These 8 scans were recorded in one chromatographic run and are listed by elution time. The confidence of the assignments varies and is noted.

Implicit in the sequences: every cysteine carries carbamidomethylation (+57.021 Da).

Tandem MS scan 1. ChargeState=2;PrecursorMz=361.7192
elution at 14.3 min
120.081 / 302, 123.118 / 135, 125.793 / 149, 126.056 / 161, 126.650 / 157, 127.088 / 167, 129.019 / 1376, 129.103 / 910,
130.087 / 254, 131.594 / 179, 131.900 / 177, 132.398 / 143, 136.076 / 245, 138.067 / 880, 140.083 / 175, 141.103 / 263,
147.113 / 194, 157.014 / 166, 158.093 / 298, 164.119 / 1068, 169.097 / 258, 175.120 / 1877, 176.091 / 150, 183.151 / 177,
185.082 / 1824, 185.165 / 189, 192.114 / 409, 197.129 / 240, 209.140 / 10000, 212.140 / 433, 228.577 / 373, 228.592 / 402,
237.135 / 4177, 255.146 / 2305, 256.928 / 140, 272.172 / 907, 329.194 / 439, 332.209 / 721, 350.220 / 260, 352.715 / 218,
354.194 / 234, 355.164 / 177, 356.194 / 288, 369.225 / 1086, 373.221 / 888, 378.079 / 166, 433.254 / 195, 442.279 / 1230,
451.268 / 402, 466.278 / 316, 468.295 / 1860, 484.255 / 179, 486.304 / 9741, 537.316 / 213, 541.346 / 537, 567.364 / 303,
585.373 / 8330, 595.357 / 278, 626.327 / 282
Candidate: HPGKGVK, 65%
Observed mass: 721.424 Da
Labelled peaks: y1 (147.113), y6 (585.373), y1-H2O (129.103), y1-NH3 (130.087), parent-H2O++ (352.715)

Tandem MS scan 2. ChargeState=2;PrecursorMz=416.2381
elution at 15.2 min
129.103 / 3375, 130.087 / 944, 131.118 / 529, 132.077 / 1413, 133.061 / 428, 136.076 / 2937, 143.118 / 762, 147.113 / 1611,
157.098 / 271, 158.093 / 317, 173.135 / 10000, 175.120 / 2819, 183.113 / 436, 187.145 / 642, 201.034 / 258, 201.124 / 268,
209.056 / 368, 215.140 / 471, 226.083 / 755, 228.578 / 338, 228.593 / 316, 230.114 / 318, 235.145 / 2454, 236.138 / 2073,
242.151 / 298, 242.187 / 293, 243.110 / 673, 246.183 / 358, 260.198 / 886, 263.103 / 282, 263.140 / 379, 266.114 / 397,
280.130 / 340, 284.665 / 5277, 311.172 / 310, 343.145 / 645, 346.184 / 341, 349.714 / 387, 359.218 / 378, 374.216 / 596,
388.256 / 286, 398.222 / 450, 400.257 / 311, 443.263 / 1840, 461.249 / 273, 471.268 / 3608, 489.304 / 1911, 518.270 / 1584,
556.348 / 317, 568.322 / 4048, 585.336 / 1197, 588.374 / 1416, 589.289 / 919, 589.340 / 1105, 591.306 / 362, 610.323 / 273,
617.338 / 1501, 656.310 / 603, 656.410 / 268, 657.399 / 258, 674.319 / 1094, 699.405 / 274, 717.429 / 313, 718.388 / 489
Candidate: LTVGAQSR, 90%
Mass error: +0.8 ppm
Source protein: Centrosome-associated protein CEP250 (CEP250, Q9BV73)
Observed mass: 830.462 Da
Labelled peaks: y1 (175.120), y4 (461.249), y5 (518.270), y6 (617.338), y7 (718.388), b2 (215.140), y1-NH3 (158.093), a2 (187.145)

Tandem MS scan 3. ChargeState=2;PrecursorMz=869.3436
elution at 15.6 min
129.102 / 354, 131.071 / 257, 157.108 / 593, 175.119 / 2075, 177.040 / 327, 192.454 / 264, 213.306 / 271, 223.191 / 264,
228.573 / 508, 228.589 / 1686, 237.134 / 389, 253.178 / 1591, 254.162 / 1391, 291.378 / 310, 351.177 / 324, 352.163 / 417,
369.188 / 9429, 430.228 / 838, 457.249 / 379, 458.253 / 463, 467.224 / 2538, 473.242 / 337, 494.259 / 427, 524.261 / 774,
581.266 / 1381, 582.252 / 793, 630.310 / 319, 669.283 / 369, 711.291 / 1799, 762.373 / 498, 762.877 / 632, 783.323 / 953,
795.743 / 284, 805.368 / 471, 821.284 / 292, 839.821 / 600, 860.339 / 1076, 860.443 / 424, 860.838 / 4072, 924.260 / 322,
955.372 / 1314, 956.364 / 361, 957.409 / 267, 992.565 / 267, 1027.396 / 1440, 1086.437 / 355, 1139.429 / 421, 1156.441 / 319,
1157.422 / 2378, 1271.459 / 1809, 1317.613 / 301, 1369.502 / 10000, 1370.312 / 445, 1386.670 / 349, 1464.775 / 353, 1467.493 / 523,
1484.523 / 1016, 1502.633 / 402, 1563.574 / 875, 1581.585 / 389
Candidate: RPDPDSDEDEDYER, 99%
Mass error: -2.0 ppm
Source protein: Splicing factor 45 (RBM17, Q96I25)
Observed mass: 1736.673 Da
Labelled peaks: y1 (175.119), y3 (467.224), y4 (582.252), y5 (711.291), y7 (955.372), y9 (1157.422), y11 (1369.502), y12 (1484.523), y13 (1581.585), b2 (254.162), b3 (369.188), b5 (581.266), b7 (783.323), b9 (1027.396), b10 (1156.441), b11 (1271.459), b13 (1563.574), y1-H2O (157.108), y12-NH3 (1467.493), b2-NH3 (237.134), b3-H2O (351.177), b3-NH3 (352.163), parent-H2O++ (860.339), parent-NH3++ (860.838)

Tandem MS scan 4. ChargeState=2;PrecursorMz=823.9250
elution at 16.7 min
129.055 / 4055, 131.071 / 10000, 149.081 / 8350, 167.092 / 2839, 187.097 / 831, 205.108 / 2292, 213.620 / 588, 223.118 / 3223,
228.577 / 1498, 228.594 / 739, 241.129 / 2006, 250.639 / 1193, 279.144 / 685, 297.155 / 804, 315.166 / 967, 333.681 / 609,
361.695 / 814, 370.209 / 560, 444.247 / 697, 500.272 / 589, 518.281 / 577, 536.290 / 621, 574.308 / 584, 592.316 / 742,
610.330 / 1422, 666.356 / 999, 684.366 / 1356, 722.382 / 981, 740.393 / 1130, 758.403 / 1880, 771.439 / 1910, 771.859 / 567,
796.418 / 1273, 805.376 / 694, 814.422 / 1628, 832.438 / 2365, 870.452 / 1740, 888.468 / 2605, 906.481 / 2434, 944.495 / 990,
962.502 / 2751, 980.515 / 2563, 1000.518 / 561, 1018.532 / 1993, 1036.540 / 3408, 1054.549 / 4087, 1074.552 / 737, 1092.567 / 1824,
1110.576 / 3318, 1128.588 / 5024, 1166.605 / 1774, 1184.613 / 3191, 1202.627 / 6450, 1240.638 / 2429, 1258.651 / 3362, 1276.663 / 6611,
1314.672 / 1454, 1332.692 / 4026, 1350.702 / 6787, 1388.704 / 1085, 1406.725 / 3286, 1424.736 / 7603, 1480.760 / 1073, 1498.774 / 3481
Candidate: unassigned
Observed mass: 1645.835 Da

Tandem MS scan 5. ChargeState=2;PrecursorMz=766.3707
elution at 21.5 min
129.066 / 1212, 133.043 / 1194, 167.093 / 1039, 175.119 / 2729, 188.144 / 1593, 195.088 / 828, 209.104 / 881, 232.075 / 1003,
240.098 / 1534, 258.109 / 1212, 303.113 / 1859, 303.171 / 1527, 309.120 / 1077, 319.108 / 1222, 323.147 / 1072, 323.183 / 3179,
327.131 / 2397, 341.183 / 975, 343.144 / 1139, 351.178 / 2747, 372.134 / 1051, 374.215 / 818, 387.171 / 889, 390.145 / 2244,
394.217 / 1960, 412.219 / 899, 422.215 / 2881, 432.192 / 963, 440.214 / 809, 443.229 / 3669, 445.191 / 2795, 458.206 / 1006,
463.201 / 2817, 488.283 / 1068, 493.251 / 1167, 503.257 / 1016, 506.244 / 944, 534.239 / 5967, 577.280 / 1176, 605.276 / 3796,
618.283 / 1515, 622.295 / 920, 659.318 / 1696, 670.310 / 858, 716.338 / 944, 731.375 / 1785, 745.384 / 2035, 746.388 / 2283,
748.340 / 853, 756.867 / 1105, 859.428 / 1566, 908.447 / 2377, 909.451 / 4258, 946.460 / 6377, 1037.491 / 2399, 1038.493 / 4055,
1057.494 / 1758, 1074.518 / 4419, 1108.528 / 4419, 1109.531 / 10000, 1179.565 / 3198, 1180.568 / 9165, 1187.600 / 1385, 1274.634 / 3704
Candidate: EQSLQSQLDEAQR, 99%
Mass error: -0.4 ppm
Source protein: Centrosome-associated protein CEP250 (CEP250, Q9BV73)
Observed mass: 1530.727 Da
Labelled peaks: y1 (175.119), y3 (374.215), y4 (503.257), y5 (618.283), y6 (731.375), y7 (859.428), y8 (946.460), y9 (1074.518), y10 (1187.600), y11 (1274.634), b2 (258.109), y9-NH3 (1057.494), b2-H2O (240.098), b3-H2O (327.131), b4-H2O (440.214)
Likely also present: VGGHAAEYGAEALER [z=2] - b4 (351.178), b5 (422.215), y4 (488.283), b6 (493.251), b7 (622.295), y7 (745.384), y8 (908.447), y9 (1037.491), y10 (1108.528), y11 (1179.565)

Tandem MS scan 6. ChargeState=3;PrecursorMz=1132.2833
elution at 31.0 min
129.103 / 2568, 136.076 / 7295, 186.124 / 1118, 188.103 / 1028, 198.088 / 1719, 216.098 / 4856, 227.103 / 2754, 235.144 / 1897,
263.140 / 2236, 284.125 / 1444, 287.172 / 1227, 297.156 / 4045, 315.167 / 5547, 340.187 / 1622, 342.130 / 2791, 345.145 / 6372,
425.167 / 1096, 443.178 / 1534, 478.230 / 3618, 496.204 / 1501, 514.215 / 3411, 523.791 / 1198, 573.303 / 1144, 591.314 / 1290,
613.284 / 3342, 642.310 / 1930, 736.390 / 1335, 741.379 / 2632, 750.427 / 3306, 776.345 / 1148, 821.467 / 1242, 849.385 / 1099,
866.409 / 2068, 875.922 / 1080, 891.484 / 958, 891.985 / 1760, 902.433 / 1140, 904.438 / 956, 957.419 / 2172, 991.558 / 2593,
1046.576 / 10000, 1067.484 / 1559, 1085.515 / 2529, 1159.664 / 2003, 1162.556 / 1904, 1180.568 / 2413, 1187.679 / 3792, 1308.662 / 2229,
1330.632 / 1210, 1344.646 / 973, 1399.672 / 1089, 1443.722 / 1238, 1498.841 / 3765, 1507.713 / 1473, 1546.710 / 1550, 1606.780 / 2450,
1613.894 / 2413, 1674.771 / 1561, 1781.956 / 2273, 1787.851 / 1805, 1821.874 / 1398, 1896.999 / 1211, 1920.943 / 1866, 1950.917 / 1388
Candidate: VLGKPEPAAQPVPESLPGEPEILPQAPANAHLK, 90%
Mass error: -0.5 ppm
Source protein: Protein AATF (AATF, Q9NY61)
Observed mass: 3393.828 Da
Labelled peaks: y7 (750.427), y8 (821.467), y10 (1046.576), y10++ (523.791), y11 (1159.664), y14 (1498.841), y17 (1781.956), y17++ (891.484), b10 (991.558), b12 (1187.679), b16 (1613.894), b19 (1896.999), y1-H2O (129.103), PGE internal (284.125), AQP internal (297.156), PEI internal (340.187), y17++ M+1 (891.985)

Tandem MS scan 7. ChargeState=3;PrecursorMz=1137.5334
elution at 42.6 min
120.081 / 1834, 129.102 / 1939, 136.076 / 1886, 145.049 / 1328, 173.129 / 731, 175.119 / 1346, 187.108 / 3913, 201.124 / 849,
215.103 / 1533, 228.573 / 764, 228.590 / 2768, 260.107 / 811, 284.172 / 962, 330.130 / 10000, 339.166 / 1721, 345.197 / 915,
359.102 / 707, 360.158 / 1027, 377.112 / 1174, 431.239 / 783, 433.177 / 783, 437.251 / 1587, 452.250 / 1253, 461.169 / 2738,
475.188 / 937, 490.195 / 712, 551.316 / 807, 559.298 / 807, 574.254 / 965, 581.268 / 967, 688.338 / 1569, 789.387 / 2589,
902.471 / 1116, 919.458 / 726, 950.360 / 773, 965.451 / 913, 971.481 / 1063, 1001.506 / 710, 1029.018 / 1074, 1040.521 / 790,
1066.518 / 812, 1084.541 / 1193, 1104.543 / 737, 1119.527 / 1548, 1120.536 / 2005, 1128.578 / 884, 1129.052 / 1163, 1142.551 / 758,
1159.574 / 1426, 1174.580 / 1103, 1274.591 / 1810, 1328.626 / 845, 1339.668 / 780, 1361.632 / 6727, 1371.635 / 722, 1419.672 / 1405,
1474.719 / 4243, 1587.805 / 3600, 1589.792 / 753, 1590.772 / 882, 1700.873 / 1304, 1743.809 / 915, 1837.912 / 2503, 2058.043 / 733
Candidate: DVDMLCDTLYQGGNQLLLSDQELTEQFHK, 99%
Mass error: -0.7 ppm
Source protein: HAUS augmin-like complex subunit 3 (HAUS3, Q68CZ6)
Observed mass: 3409.578 Da
Labelled peaks: y2 (284.172), y3 (431.239), y4 (559.298), y5 (688.338), y6 (789.387), y7 (902.471), y9 (1159.574), y10 (1274.591), y11 (1361.632), y12 (1474.719), y13 (1587.805), y14 (1700.873), y18++ (1029.018), y20++ (1174.580), b2 (215.103), b3 (330.130), b4 (461.169), b5 (574.254), b8 (950.360), y1-H2O (129.102), y9-NH3 (1142.551), y19-NH3++ (1084.541), a2 (187.108), a4 (433.177), LS-CO internal (173.129), LS internal (201.124), CDT-H2O internal (359.102), DML internal (360.158), CDT internal (377.112), LCDT internal (490.195), F immonium (120.081), Y immonium (136.076)

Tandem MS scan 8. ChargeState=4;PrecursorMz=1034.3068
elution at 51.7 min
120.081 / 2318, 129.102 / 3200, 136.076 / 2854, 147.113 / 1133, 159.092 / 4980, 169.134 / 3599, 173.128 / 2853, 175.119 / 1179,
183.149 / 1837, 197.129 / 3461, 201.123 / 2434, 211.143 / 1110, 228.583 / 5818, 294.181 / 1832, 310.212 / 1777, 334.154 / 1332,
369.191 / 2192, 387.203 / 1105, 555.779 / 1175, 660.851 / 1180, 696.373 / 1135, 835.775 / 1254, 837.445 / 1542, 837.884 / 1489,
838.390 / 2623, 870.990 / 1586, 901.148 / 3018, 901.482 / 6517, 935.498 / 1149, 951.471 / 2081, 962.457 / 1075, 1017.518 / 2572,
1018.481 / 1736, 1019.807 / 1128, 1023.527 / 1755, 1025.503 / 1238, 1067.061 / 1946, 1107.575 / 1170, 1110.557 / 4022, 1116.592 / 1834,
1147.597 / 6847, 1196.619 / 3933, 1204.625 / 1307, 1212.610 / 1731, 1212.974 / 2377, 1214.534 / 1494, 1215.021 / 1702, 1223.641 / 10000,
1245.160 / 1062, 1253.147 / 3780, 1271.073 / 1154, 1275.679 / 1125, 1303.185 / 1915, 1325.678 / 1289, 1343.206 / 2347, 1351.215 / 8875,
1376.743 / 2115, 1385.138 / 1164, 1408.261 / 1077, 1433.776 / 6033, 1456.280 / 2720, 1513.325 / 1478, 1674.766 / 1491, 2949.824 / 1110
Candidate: VTWLAETTHALPIPVICVTYEHLITKPVLGKDEDFK, 90%
Mass error: +1.7 ppm
Source protein: Bifunctional glutamate/proline--tRNA ligase (EPRS1, P07814)
Observed mass: 4133.198 Da
Labelled peaks: y1 (147.113), y2 (294.181), y7 (838.390), y8 (951.471), y10 (1147.597), y11 (1275.679), y12 (1376.743), y18++ (1067.061), y19++ (1116.592), y20++ (1196.619), y21++ (1253.147), y21+++ (835.775), y23++ (1351.215), y23+++ (901.148), y25++ (1456.280), b2 (201.123), b3 (387.203), b10 (1110.557), b10++ (555.779), b11 (1223.641), b12++ (660.851), b13 (1433.776), y1-H2O (129.102), b3-H2O (369.191), a2 (173.128), PV-CO internal (169.134), LP-CO internal (183.149), PV internal (197.129), LP internal (211.143), IPV internal (310.212), F immonium (120.081), Y immonium (136.076), W immonium (159.092), y23+++ M+1 (901.482)

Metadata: organism=Homo sapiens. Recorded for this sample: material: stress granule immunoprecipitate; genotype: FUS wild type; treatment: anti-GFP pull-down (GFP-G3BP1); stress: sodium arsenite 0.5 mM. Proteins were subjected to digestion with trypsin. Acquired on Orbitrap Exploris 480 with HCD.